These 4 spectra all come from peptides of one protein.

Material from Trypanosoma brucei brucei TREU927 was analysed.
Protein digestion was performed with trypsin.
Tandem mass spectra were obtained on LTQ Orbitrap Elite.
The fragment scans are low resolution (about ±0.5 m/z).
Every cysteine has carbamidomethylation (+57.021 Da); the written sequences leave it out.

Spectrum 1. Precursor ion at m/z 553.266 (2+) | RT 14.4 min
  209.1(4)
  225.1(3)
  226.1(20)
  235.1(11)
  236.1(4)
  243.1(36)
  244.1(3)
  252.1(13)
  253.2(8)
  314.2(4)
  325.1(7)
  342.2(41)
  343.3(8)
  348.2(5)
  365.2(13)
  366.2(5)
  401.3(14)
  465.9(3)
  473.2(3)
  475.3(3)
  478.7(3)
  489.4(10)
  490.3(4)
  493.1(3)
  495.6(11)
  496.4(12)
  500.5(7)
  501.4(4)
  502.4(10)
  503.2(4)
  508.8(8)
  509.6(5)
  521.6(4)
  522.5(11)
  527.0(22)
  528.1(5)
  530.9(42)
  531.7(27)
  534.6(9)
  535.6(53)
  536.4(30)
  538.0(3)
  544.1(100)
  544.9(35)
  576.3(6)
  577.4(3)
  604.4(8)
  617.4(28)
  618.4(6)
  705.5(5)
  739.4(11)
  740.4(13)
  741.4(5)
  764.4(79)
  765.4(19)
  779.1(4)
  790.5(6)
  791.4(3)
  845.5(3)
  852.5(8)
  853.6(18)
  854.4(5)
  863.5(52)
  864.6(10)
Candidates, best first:
- NQVFDTPER (high)
Assignments:
544.1	precursor-H2O(2+)
764.4	y6
863.5	y7
342.2	b3
243.1	b2
617.4	y5
226.1	b2-NH3
765.4	y6 13C
401.3	y3
496.4	y8(2+)
864.6	y7 13C
502.4	y4
489.4	b4
604.4	b5
618.4	y5 13C
576.3	a5
705.5	b6
503.2	y4 13C
490.3	b4 13C
314.2	a3
845.5	y7-H2O
225.1	b2-H2O

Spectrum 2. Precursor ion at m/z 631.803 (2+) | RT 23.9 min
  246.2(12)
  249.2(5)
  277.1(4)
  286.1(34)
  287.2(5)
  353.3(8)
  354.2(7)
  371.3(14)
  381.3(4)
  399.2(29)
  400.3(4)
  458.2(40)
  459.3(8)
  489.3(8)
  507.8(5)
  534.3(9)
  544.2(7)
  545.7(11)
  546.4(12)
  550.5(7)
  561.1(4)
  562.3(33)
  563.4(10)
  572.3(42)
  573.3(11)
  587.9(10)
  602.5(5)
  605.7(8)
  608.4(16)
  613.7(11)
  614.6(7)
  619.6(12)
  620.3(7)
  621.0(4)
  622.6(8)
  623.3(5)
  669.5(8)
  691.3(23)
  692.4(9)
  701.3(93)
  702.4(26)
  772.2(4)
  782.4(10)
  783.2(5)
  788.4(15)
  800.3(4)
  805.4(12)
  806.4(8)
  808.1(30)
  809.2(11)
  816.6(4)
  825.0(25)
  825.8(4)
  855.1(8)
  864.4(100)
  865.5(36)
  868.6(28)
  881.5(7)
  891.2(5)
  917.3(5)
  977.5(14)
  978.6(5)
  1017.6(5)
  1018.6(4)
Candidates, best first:
- GDLLYENPDAR (high)
Assignments:
864.4	y7
701.3	y6
572.3	y5
458.2	y4
865.5	y7 13C
286.1	b3
562.3	b5
399.2	b4
702.4	y6 13C
691.3	b6
788.4	b7-NH3
977.5	y8
371.3	a4
805.4	b7
246.2	y2
545.7	y9(2+)
573.3	y5 13C
563.4	b5 13C
534.3	a5
692.4	b6 13C
459.3	y4 13C
806.4	b7 13C
489.3	y8(2+)
544.2	b5-H2O
1017.6	b9
978.6	y8 13C
381.3	b4-H2O
1018.6	b9 13C
400.3	b4 13C

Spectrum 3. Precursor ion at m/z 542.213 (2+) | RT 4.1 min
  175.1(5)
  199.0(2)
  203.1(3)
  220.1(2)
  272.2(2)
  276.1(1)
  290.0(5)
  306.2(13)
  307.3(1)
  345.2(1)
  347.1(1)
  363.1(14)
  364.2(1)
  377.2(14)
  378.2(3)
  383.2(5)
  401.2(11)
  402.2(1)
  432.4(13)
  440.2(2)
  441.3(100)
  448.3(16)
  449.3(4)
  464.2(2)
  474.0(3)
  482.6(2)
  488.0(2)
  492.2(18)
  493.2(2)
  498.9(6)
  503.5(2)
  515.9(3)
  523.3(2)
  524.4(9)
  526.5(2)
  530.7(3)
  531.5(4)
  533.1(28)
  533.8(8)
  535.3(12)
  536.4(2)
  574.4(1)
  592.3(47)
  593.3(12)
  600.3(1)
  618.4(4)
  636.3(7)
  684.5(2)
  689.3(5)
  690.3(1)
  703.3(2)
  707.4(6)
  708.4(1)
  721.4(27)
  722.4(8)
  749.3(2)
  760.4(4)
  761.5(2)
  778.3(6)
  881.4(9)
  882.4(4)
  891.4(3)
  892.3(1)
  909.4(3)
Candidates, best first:
- SDCEGSAAMR (high)
Assignments:
441.3	y8(2+)
592.3	y6
533.1	precursor-H2O(2+)
721.4	y7
492.2	b4
448.3	y4
377.2	y3
363.1	b3
306.2	y2
432.4	y8-H2O(2+)
593.3	y6 13C
535.3	y5
881.4	y8
722.4	y7 13C
636.3	b6
778.3	b8
498.9	y9(2+)
707.4	b7
689.3	b7-H2O
882.4	y8 13C
449.3	y4 13C
909.4	b9
378.2	y3 13C
891.4	b9-H2O
203.1	b2
464.2	a4
493.2	b4 13C
536.4	y5 13C
708.4	b7 13C
364.2	b3 13C
690.3	b7-H2O 13C
892.3	b9-H2O 13C

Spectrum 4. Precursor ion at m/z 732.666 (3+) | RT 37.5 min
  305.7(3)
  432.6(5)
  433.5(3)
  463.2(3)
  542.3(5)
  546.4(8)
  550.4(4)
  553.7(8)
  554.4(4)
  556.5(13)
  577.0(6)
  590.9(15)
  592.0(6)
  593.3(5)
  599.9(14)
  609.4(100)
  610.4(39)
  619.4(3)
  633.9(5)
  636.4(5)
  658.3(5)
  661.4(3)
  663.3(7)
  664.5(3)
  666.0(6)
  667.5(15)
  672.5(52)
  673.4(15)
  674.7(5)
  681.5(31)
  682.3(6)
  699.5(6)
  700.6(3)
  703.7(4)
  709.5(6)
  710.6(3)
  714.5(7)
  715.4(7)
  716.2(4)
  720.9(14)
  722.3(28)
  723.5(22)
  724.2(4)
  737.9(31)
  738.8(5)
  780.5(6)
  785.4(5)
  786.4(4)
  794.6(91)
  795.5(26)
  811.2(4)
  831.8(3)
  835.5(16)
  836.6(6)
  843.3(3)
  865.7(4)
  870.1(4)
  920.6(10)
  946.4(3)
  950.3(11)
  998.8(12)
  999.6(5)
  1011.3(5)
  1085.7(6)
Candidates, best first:
- HCHDTCNWSYLIPSLHR (high)
Assignments:
609.4	y5
794.6	b12(2+)
672.5	b10-H2O(2+)
610.4	y5 13C
681.5	b10(2+)
737.9	b11(2+)
722.3	y6
835.5	y7
590.9	b9-H2O(2+)
599.9	b9(2+)
556.5	b8(2+)
998.8	y8
950.3	y15(2+)
836.6	y7 13C
1085.7	y9
999.6	y8 13C
636.4	y10(2+)
811.2	b6

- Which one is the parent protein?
  Uncharacterized protein (Tb10.26.1000, Q389N4).

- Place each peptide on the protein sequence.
  GDLLYENPDAR (36-46), HCHDTCNWSYLIPSLHR (95-111), NQVFDTPER (235-243), SDCEGSAAMR (268-277).

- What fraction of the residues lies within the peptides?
  Out of 312 residues, 47; that is 15%.